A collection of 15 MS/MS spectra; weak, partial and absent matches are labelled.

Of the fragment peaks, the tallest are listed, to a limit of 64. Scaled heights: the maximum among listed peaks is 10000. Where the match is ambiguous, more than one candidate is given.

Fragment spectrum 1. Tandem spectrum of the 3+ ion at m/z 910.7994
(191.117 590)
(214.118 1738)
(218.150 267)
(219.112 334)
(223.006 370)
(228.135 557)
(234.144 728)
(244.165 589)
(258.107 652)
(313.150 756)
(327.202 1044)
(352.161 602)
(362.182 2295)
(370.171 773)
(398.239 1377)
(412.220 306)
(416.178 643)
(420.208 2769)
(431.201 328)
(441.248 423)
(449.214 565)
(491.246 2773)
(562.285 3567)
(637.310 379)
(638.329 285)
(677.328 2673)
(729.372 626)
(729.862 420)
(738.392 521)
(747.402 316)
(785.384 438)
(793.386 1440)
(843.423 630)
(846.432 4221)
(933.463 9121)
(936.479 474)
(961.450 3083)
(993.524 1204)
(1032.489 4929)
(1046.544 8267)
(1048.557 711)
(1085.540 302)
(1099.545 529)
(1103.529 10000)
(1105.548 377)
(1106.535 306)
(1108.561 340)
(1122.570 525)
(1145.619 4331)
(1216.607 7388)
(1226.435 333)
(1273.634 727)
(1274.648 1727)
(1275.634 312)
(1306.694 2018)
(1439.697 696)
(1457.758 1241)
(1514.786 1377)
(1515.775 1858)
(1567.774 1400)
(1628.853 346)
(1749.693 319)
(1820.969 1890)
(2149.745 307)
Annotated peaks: y2 +SK at 234.144, y4 +GE at 420.208, y5 +A at 491.246, y6 +A at 562.285, y9 +GNI at 846.432, y10 +S at 933.463, y11 +L at 1046.544, y12 +V at 1145.619, y15 +PSQ at 1457.758, y16 +G at 1514.786, b3 +(pyro)-QIH at 362.182, b4 +S at 449.214, b6 +ID at 677.328, b8 +FH at 961.450, b9 +A at 1032.489, b10 +A at 1103.529, b11 +I at 1216.607, b12 +G at 1273.634, b12^2+ at 637.310, b14^2+ +PS at 729.372, b15^2+ +Q at 793.386, b4-H2O at 431.201, b14-H2O at 1439.697, b15-H2O at 1567.774, internal QV at 228.135, internal AGE at 258.107, internal PSQ at 313.150, internal GPSQ at 370.171, internal PSQV at 412.220
Top hit: (pyro)-QIHSIDFHAAIGPSQVLSGNIAAGESK
Posterior probability: 99%
Mods: cyclisation to pyroglutamate on the N-terminus; Matched intensity: 76%; Species: Nitrososphaera viennensis

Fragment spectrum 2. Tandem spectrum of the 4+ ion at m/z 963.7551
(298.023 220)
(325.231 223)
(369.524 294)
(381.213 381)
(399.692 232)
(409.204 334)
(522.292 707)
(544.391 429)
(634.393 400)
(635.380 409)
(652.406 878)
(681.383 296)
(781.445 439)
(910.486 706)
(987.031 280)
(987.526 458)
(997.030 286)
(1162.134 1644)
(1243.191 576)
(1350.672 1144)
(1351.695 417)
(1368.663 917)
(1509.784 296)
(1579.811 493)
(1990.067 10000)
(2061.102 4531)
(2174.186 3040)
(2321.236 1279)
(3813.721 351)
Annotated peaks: y4 at 544.391, y13 at 1579.811, y17 at 1990.067, y18 +A at 2061.102, y19 +I at 2174.186, y20 +F at 2321.236, y23^2+ +SEY at 1350.672, b6 at 652.406, b7 +E at 781.445, b8 +E at 910.486, y17-NH3^2+ at 987.031, b4-NH3 at 409.204, b5-NH3 at 522.292, b6-H2O at 634.393, b6-NH3 at 635.380, internal PVLLEE at 681.383, y17-NH3^2+ iso1 at 987.526
Top hit: QTPVLLEELESEYFIAPSIIAGEKENYEDKIRK
Posterior probability: 90%
Mods: none; Matched intensity: 82%; Species: Nitrososphaera viennensis

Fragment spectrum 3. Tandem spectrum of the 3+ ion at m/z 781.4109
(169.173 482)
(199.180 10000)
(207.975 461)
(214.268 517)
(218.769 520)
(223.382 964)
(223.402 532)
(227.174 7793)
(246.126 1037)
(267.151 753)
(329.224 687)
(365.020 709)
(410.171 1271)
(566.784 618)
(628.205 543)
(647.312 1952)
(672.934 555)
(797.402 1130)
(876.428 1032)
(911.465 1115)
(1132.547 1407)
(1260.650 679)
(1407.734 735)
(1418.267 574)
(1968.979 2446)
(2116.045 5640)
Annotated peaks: y6 at 647.312, y10 at 1132.547, y10^2+ at 566.784, y11 +K at 1260.650, y12 +F at 1407.734, y13^2+ +W at 797.402, y15^2+ +DL at 911.465, y16 +F at 1968.979, y17 +F at 2116.045, b2 +LL at 227.174, a2 at 199.180, internal FFD at 410.171
Top hit: LLFFDLWFKKELDESNAAR
Posterior probability: 90%
Mods: none; Matched intensity: 79%; Species: Nitrososphaera viennensis

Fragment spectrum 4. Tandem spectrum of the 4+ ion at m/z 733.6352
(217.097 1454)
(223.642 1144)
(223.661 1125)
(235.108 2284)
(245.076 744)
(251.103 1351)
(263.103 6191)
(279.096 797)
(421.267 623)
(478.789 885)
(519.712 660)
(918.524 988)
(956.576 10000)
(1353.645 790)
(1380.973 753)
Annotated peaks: y8 at 956.576, y8^2+ at 478.789, b2 +FD at 263.103, y7-H2O^2+ at 421.267, a2 at 235.108, internal DE at 245.076, internal DY-CO at 251.103, internal DY at 279.096
Top hit: FDYDEISNILHDMAIVVPVKDEKLK
Posterior probability: 60%

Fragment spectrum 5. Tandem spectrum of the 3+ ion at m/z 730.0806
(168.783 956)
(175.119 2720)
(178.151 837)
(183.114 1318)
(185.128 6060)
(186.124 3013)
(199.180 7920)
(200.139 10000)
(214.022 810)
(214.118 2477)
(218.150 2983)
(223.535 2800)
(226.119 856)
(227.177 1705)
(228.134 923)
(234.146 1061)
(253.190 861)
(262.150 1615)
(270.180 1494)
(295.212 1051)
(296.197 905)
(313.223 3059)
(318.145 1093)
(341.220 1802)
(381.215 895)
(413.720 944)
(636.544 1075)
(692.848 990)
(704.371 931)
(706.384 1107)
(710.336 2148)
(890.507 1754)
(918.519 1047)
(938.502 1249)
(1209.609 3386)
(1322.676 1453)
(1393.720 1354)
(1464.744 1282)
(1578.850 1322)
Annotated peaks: y2 +AK at 218.150, y6 at 710.336, y10 at 1209.609, y11 +L at 1322.676, y12 +A at 1393.720, y13 +A at 1464.744, y17^2+ at 938.502, b2 +AK at 200.139, b3 +I at 313.223, b2-NH3 at 183.114, b3-H2O at 295.212, b3-NH3 at 296.197, internal LIN at 341.220
Top hit: AKIALINAALEIEKTEFDAK
Posterior probability: 90%
Mods: none; Matched intensity: 40%; Species: Nitrososphaera viennensis

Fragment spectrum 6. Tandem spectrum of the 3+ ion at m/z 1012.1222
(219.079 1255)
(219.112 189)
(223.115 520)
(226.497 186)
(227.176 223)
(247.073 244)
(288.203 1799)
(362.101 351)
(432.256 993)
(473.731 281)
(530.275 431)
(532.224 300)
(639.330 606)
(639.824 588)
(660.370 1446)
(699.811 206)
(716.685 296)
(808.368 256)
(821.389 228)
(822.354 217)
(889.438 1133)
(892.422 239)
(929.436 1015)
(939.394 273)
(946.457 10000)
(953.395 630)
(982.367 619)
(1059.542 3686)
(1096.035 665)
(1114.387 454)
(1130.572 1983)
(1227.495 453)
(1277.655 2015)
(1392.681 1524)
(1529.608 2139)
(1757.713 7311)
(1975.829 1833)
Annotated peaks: y3 +REK at 432.256, y5 +ID at 660.370, y7 +ND at 889.438, y8 +G at 946.457, y8^2+ at 473.731, y9 +I at 1059.542, y9^2+ at 530.275, y10 +A at 1130.572, y11 +F at 1277.655, y11^2+ at 639.330, y12 +D at 1392.681, b2 +DM at 247.073, b3 +D at 362.101, b9 at 982.367, b14 at 1529.608, b16 +LD at 1757.713, b18 +FA at 1975.829, y8-NH3 at 929.436, a2 at 219.079, internal FA at 219.112
Top hit: DMDSGTTHHMITSDLDFAIGNDIDREK
Posterior probability: 90%
Mods: none; Matched intensity: 84%; Species: Nitrososphaera viennensis

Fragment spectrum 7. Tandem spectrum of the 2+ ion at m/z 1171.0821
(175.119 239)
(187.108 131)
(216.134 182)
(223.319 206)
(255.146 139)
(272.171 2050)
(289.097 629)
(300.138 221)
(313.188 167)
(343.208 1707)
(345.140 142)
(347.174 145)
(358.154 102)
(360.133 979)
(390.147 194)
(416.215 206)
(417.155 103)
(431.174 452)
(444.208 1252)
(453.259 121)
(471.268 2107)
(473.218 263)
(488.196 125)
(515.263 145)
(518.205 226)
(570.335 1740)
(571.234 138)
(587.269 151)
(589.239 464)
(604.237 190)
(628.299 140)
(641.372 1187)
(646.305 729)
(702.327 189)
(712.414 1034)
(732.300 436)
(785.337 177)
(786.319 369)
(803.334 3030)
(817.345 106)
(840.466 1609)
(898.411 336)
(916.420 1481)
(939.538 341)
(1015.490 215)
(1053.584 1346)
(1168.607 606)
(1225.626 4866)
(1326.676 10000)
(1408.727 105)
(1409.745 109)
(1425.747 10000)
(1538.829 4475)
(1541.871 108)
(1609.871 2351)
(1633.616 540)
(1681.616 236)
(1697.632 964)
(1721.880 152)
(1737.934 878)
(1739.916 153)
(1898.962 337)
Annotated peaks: y1 +R at 175.119, y2 +P at 272.171, y3 +A at 343.208, y4 +Q at 471.268, y5 +V at 570.335, y6 +A at 641.372, y7 +A at 712.414, y8 +Q at 840.466, y9 +V at 939.538, y10 +N at 1053.584, y11 +D at 1168.607, y12 +G at 1225.626, y13 +T at 1326.676, y14 +V at 1425.747, y15 +I at 1538.829, y16 +A at 1609.871, y17 +Q at 1737.934, b5 at 444.208, b6 +C(cam) at 604.237, b7 +Q at 732.300, b8 +A at 803.334, b9 +I at 916.420, b10 +V at 1015.490, y2-NH3 at 255.146, y4-H2O at 453.259, y14-NH3 at 1408.727, b9-H2O at 898.411, a2 at 187.108, a5 at 416.215, internal C(cam)Q at 289.097, internal QAI at 313.188, internal AC(cam)Q at 360.133, internal TGAC(cam) at 390.147, internal GAC(cam)Q at 417.155, internal AC(cam)QA at 431.174, internal C(cam)QAI at 473.218
Top hit: DVTGAC(cam)QAIVTGDNVQAAVQAPR
Posterior probability: 99%
Mods: carbamidomethylation on C6; Matched intensity: 90%; Species: Nitrososphaera viennensis

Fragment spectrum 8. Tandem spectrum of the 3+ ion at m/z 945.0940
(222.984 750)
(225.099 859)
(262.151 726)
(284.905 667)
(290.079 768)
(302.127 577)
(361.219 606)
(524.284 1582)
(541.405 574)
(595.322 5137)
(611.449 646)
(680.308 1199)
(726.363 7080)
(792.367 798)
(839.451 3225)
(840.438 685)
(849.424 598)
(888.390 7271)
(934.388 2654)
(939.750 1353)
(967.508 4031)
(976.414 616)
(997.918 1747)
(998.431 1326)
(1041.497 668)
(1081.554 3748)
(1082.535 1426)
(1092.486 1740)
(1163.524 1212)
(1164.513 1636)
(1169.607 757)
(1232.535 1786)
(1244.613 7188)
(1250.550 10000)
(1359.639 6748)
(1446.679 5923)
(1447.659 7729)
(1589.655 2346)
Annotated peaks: y2 +SR at 262.151, y3 +V at 361.219, y4 +Y at 524.284, y5 +A at 595.322, y6 +M at 726.363, y7 +L at 839.451, y8 +Q at 967.508, y9 +N at 1081.554, y10 +Y at 1244.613, y11 +D at 1359.639, y12 +S at 1446.679, y13^2+ +H at 792.367, b2 +C(cam)E at 290.079, b7 at 888.390, b9 +GF at 1092.486, b10 +A at 1163.524, b11 +S at 1250.550, b14 +HSD at 1589.655, b17^2+ +YNQ at 997.918, b11-H2O at 1232.535, internal SH at 225.099
Top hit: C(cam)EVDRIDGFASHSDYNQLMAYVSR
Posterior probability: 99%
Mods: carbamidomethylation on C1; Matched intensity: 76%; Species: Nitrososphaera viennensis

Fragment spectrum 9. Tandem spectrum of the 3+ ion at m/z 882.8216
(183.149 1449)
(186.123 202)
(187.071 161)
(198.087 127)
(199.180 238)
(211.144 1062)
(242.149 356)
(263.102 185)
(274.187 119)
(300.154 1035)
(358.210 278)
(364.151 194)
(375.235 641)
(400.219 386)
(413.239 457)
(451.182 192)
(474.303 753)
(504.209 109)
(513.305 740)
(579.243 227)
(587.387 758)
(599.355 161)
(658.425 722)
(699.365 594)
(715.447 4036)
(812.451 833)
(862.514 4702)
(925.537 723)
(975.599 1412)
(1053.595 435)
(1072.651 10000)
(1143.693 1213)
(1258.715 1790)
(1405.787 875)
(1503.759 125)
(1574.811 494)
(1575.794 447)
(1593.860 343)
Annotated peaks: y2 +VR at 274.187, y3 +T at 375.235, y4 +V at 474.303, y5 +L at 587.387, y6 +A at 658.425, y7 +G at 715.447, y8 +F at 862.514, y9 +L at 975.599, y10 +P at 1072.651, y11 +A at 1143.693, y12 +D at 1258.715, y13 +F at 1405.787, y15 +ST at 1593.860, b2 +GK at 186.123, b4 +DV at 400.219, b5 +I at 513.305, b7 +GE at 699.365, b8 +L at 812.451, b9 +I at 925.537, b10 +Q at 1053.595, b14 at 1503.759, b15 +A at 1574.811, y3-NH3 at 358.210, internal PL-CO at 183.149, internal GE at 187.071, internal PL at 211.144, internal IQ at 242.149, internal FD at 263.102, internal IGE at 300.154, internal TFD at 364.151, internal IGEL at 413.239, internal STFD at 451.182, internal PLFGAL at 599.355
Top hit: GKDVIGELIQSTFDAPLFGALVTVR
Posterior probability: 99%
Mods: none; Matched intensity: 97%; Species: Nitrososphaera viennensis

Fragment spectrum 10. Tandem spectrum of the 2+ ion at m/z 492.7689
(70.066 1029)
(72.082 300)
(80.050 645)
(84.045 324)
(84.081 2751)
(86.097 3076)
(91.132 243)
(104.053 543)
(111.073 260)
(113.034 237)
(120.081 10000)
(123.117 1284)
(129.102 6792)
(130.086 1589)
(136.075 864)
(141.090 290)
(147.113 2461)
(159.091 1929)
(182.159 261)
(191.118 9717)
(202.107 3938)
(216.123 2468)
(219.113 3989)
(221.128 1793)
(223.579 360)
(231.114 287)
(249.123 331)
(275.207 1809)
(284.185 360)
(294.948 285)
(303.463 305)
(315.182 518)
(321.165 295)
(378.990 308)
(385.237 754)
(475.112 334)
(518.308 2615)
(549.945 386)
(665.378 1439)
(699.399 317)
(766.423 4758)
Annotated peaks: y1 +K at 147.113, y2 +K at 275.207, y4 +GW at 518.308, y5 +F at 665.378, y6 +T at 766.423, b2 +AF at 219.113, y1-H2O at 129.102, y1-NH3 at 130.086, a2 at 191.118, internal FT-CO at 221.128, internal FT-H2O at 231.114, internal FT at 249.123, internal WK at 315.182, K-NH3 immonium at 84.081, F immonium at 120.081, W immonium at 159.091
Top hit: AFTFGWKK
Posterior probability: 99%
Mods: none; Matched intensity: 73%; Species: Nitrososphaera viennensis

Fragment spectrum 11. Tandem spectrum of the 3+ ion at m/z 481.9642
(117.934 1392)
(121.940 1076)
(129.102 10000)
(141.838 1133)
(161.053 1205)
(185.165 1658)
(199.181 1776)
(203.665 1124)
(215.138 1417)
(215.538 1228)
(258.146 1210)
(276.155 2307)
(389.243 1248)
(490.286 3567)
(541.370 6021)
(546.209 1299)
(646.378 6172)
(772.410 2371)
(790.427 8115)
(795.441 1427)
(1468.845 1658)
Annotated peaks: y2 +EK at 276.155, y3 +I at 389.243, y4 +T at 490.286, y6 +GV at 646.378, y8 +GS at 790.427, b5 at 541.370, y1-H2O at 129.102, y2-H2O at 258.146, internal TI at 215.138
Top hit: KLLVSLGSGVTIEK
Posterior probability: 90%
Mods: none; Matched intensity: 70%; Species: Nitrososphaera viennensis

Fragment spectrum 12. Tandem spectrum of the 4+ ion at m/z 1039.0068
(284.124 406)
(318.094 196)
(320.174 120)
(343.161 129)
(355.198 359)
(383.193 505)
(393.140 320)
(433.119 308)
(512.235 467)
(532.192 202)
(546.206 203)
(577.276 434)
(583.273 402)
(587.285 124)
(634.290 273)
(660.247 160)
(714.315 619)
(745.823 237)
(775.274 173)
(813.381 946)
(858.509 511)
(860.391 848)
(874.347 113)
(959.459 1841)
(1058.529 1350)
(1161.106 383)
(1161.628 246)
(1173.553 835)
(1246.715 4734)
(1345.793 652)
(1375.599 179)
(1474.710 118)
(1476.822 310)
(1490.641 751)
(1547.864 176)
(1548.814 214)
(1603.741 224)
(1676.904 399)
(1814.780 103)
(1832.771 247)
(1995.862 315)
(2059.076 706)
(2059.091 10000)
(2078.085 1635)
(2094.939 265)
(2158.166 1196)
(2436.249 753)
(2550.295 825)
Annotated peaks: y8 at 858.509, y11 +PYK at 1246.715, y12 +V at 1345.793, y13 +M at 1476.822, y14 +A at 1547.864, y15 +E at 1676.904, y19 at 2059.091, y20 +V at 2158.166, y21^2+ +Y at 1161.106, y22 +D at 2436.249, y23 +N at 2550.295, b2 +YR at 320.174, b4 +QE at 577.276, b5 +G at 634.290, b7 +PE at 860.391, b8 +V at 959.459, b9 +V at 1058.529, b10 +D at 1173.553, b10^2+ at 587.285, b12 +SD at 1375.599, b13 +D at 1490.641, b13^2+ at 745.823, b14 +L at 1603.741, b17 +NDY at 1995.862, b18 +V at 2094.939, b6-NH3 at 714.315, b16-H2O at 1814.780, internal EGP at 284.124, internal DSD at 318.094, internal DLN at 343.161, internal GPEV at 383.193, internal NDY at 393.140, internal DSDD at 433.119, internal PEGVE at 512.235, internal PEGVEA at 583.273
Top hit: YRQEGPEVVDSDDLNDYVPEGVEAMVPYKGSVVEIVR
Posterior probability: 99%
Mods: none; Matched intensity: 85%; Species: Nitrososphaera viennensis

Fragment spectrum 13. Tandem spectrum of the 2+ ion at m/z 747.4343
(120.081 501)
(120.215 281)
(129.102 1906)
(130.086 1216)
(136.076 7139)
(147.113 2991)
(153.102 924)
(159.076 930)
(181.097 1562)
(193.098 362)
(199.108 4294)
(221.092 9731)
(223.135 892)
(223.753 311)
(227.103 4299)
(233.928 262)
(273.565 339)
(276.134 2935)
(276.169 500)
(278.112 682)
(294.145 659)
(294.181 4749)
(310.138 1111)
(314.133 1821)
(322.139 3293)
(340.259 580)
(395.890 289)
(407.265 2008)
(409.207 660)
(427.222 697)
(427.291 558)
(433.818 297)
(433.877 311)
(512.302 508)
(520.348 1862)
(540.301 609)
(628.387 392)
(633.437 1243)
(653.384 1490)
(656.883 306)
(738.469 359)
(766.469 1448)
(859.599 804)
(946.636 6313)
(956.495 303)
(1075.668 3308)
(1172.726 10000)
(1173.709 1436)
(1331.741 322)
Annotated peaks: y1 +K at 147.113, y2 +F at 294.181, y3 +L at 407.265, y4 +L at 520.348, y5 +L at 633.437, y7 +IL at 859.599, y8 +S at 946.636, y9 +E at 1075.668, y10 +P at 1172.726, b2 +YG at 221.092, b3 +T at 322.139, y1-H2O at 129.102, y1-NH3 at 130.086, y2-H2O at 276.169, y11-H2O^2+ at 628.387, a2 at 193.098, a3 at 294.145, internal GT at 159.076, internal TP-H2O at 181.097, internal TP at 199.108, internal PE at 227.103, internal PES at 314.133, internal ILL at 340.259, internal SILL at 427.291, internal PESIL at 540.301, internal PESILL at 653.384, F immonium at 120.081, Y immonium at 136.076
Top hit: YGTPESILLLLFK
Posterior probability: 99%
Mods: none; Matched intensity: 84%; Species: Nitrososphaera viennensis

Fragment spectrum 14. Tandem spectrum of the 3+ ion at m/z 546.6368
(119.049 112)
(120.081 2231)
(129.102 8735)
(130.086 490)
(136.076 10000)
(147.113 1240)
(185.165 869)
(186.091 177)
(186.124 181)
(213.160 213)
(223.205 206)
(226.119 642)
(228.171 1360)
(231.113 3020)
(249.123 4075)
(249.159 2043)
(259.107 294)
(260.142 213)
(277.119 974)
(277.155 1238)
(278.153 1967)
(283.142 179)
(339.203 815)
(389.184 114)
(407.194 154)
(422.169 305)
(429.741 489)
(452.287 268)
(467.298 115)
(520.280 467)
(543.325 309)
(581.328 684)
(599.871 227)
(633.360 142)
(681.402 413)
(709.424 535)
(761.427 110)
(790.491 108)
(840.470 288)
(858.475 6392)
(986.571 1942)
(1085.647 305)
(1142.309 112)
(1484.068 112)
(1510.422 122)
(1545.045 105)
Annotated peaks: y1 +K at 147.113, y2 +M at 278.153, y3 +E at 407.194, y4 +I at 520.280, y5 +I at 633.360, y6 +Q at 761.427, y7 +P at 858.475, y7^2+ at 429.741, y8 +K at 986.571, y9 +V at 1085.647, y9^2+ at 543.325, y10^2+ +L at 599.871, y11^2+ +Y at 681.402, b2 +EF at 277.119, y1-H2O at 129.102, y1-NH3 at 130.086, y2-H2O at 260.142, y3-H2O at 389.184, y7-H2O at 840.470, b2-H2O at 259.107, b3-H2O at 422.169, a2 at 249.123, internal LV-CO at 185.165, internal LV at 213.160, internal PQ at 226.119, internal VK at 228.171, internal YL-CO at 249.159, internal YL at 277.155, internal PQI at 339.203, internal PQII at 452.287, internal KPQI at 467.298, internal PQIIE at 581.328, F immonium at 120.081, Y immonium at 136.076
Top hit: EFYLVKPQIIEMK
Posterior probability: 99%
Mods: none; Matched intensity: 91%; Species: Nitrososphaera viennensis

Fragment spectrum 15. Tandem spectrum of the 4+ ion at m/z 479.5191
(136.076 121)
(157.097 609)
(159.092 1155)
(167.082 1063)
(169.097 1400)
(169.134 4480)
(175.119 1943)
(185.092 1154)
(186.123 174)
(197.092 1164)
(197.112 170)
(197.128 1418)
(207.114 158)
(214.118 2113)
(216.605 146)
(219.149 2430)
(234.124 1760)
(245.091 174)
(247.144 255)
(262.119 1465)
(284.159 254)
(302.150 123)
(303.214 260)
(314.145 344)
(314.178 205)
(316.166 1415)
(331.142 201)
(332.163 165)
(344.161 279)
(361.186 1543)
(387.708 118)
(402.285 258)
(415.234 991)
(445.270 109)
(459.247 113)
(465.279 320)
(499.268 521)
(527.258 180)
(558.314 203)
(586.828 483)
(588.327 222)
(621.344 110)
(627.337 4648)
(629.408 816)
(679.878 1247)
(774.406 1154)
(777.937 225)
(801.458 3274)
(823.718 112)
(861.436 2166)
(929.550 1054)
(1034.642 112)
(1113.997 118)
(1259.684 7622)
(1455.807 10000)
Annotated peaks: y1 +R at 175.119, y2 +K at 303.214, y3 +V at 402.285, y5 +NL at 629.408, y7 +GD at 801.458, y8 +K at 929.550, y8^2+ at 465.279, y9^2+ +W at 558.314, y10^2+ +G at 586.828, y11 +S at 1259.684, y12^2+ +V at 679.878, y13 +P at 1455.807, y14^2+ +V at 777.937, b2 +VN at 214.118, b3 +F at 361.186, y11-H2O^2+ at 621.344, b2-NH3 at 197.092, b3-NH3 at 344.161, a2 at 186.123, internal VP-CO at 169.134, internal VP at 197.128, internal FV-CO at 219.149, internal NF-CO at 234.124, internal FV at 247.144, internal NF at 262.119, internal PVS at 284.159, internal SGW at 331.142, internal PVSGW at 527.258, W immonium at 159.092
Top hit: VNFVPVSGWKGDNLVKR
Posterior probability: 99%
Mods: none; Matched intensity: 73%; Species: Nitrososphaera viennensis

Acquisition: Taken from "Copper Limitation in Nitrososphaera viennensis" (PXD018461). The sample was prepared from Nitrososphaera viennensis EN76. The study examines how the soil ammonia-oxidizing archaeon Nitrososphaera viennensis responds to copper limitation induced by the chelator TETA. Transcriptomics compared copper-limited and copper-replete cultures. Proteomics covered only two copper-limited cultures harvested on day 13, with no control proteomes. The peptides result from digestion with trypsin. Analysis was carried out on Q Exactive Plus. Fragments with a clear isotope pattern were recalculated as singly charged ions.